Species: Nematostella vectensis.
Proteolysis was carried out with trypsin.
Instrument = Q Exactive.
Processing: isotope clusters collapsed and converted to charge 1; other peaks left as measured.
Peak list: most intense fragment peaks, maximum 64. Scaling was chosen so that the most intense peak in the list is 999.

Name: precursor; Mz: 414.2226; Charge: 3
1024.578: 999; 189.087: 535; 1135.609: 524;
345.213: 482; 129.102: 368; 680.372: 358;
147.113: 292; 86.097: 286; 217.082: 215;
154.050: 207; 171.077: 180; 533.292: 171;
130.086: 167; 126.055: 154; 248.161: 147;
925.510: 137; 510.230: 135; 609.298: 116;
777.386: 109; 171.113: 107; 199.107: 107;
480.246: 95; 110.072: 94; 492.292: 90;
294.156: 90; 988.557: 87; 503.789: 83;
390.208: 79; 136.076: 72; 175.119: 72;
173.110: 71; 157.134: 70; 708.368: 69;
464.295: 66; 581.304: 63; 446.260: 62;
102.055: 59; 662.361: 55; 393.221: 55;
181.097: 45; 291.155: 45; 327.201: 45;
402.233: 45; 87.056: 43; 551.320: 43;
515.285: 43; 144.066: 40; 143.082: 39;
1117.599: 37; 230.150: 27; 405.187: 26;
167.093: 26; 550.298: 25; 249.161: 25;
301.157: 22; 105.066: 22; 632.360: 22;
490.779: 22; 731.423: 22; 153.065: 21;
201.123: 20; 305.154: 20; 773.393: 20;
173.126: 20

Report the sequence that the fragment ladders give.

The 3+ precursor ion, m/z 414.2226, has neutral mass 1239.646 Da.

With water plus a proton (19.018) as the starting point, the y ladder from the C-terminus reads:
y1 147.113: +128.095 = K
y2 248.161: +101.048 = T
y3 345.213: +97.052 = P
y4 446.260: +101.047 = T
y5 533.292: +87.032 = S
y6 632.360: +99.068 = V
y7 731.423: +99.063 = V
y8 925.510: +194.087 = H(+57.02)
y9 1024.578: +99.068 = V
From: last y ion; to: whole peptide (MH+); difference: 216.08 = a gap that fits D + T, or E + S (order open)

Beginning at a proton (1.007), read the b ions from the N-terminus:
b2 217.082: +216.075 = a gap that fits D + T, or E + S (order open)
b4 510.230: +293.148 = a gap that fits H + R (order open)
b5 609.298: +99.068 = V
b6 708.368: +99.070 = V

Partial sequence: <216.075>VH(+57.02)VVSTPTK.

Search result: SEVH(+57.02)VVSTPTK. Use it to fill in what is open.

- SE: calculated 216.075, observed 216.075
Whole peptide: calculated 1239.646 Da, measured 1239.646.

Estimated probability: 0.90
Assignments:
102.055 → imm. E
110.072 → imm. H
129.102 → y1-H2O
130.086 → y1-NH3
147.113 → y1
171.113 → internal TP-CO
173.110 → y3++
181.097 → internal TP-H2O
189.087 → a2
199.107 → internal TP
217.082 → b2
230.150 → y2-H2O
248.161 → y2
294.156 → internal VH(+57.02)
305.154 → b5++
327.201 → y3-H2O
345.213 → y3
446.260 → y4
492.292 → internal VH(+57.02)VV
503.789 → y9-H2O++
510.230 → b4
515.285 → y5-H2O
533.292 → y5
581.304 → a5
609.298 → b5
632.360 → y6
680.372 → a6
708.368 → b6
731.423 → y7
777.386 → b7-H2O
925.510 → y8
1024.578 → y9
1135.609 → y10-H2O